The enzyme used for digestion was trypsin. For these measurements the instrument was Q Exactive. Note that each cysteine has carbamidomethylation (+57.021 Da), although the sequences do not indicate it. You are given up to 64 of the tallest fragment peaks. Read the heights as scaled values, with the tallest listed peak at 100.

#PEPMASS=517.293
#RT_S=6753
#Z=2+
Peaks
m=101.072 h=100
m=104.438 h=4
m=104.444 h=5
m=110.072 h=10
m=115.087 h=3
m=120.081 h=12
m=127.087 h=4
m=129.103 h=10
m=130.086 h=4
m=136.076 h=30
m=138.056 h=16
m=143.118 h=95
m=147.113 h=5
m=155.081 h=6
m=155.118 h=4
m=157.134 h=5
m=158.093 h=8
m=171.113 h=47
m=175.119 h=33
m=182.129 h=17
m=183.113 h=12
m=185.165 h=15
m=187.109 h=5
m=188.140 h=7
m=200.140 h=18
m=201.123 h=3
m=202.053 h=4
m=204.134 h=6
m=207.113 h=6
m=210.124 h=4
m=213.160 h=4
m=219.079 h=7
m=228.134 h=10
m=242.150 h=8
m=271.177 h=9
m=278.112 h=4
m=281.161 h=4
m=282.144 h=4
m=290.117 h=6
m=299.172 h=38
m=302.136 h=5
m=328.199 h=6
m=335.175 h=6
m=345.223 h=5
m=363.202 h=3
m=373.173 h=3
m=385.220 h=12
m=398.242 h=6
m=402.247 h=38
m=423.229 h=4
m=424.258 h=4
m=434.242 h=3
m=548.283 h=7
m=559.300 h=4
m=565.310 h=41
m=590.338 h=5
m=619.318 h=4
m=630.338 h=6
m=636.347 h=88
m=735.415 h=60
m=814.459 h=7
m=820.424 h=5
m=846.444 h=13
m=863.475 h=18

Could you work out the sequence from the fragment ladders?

The precursor m/z of 517.293 at charge 2+ translates to a neutral mass of 1032.571 Da.

y series, reading in from the C-terminus, initial value water plus a proton (19.018):
y1 175.119: +156.101 = R
y3 345.223: +170.104 = a gap that could be A + V, or G + L/I
y4 402.247: +57.024 = G
y5 565.310: +163.063 = Y
y6 636.347: +71.037 = A
y7 735.415: +99.068 = V
y8 863.475: +128.060 = Q
The last y ion falls 170.10 short of MH+, which corresponds to a gap that could be A + V, or G + L/I

b ladder as read from the N-terminus, with a proton (1.007) as the base:
b2 171.113: +170.106 = a gap that could be A + V, or G + L/I
b3 299.172: +128.059 = Q
b4 398.242: +99.070 = V

The steps fix [170.106 Da]QVAYG[170.104 Da]R, where a mass stands for residues that they leave open.

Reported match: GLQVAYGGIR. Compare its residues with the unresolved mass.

GL weighs 170.106, for the gap of 170.106.
GI weighs 170.106, for the gap of 170.104.
Calculated mass 1032.572 Da; observed 1032.571 Da.

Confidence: very strong
Ions assigned:
| m/z | ion |
|---|---|
| 101.072 | imm Q |
| 143.118 | a2 |
| 636.347 | y6 |
| 735.415 | y7 |
| 171.113 | b2 |
| 565.310 | y5 |
| 402.247 | y4 |
| 299.172 | b3 |
| 175.119 | y1 |
| 136.076 | imm Y |
| 863.475 | y8 |
| 200.140 | int QV-CO |
| 846.444 | y8-NH3 |
| 385.220 | y4-NH3 |
| 228.134 | int QV |
| 271.177 | a3 |
| 158.093 | y1-NH3 |
| 242.150 | int LQ |
| 548.283 | y5-NH3 |
| 398.242 | b4 |
| 328.199 | y3-NH3 |
| 345.223 | y3 |
| 278.112 | int YGG |
| 281.161 | b3-H2O |
| 282.144 | b3-NH3 |
| 619.318 | y6-NH3 |
Probable co-eluting peptide: AM[Oxidation]AIAWPTR, 2+, precursor 516.77. Ions: b2 219.079, b3 290.117, y4 559.300, y5 630.338, y7 814.459